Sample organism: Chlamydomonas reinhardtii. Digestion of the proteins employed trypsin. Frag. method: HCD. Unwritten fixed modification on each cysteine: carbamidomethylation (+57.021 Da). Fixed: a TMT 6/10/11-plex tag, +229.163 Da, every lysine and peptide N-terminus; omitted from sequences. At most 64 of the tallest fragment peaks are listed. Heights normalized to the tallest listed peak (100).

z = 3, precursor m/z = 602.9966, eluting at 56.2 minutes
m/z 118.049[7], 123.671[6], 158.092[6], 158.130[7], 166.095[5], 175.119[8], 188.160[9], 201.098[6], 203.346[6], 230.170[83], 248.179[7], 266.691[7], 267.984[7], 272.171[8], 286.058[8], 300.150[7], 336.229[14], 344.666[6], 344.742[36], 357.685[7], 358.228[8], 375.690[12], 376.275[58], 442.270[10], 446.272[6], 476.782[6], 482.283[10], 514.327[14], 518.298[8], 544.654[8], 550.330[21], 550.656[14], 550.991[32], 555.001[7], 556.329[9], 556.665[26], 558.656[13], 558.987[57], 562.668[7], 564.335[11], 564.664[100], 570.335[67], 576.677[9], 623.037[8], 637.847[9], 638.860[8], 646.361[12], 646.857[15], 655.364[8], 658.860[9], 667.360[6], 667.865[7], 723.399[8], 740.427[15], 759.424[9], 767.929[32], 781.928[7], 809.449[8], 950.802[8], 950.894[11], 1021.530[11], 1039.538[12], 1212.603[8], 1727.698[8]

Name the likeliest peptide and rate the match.
1. QRPES[Phospho]PDRRK (99%)

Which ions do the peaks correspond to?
{"tag ion": 230.170, "y2^2": 266.691, "y3-NH3^2": 336.229, "y3^2": 344.742, "b1": 358.228, "y1": 376.275, "y5-NH3^2": 442.270, "b2": 514.327, "precursor-H3PO4^3": 570.335, "b9-H3PO4^2": 667.360, "b9-H3PO4^2 13C": 667.865, "b4-NH3": 723.399, "b4": 740.427, "b5-H3PO4": 809.449, "b7-H3PO4": 1021.530}

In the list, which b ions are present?
b1, b2 and b4.

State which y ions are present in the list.
y1, y2 and y3.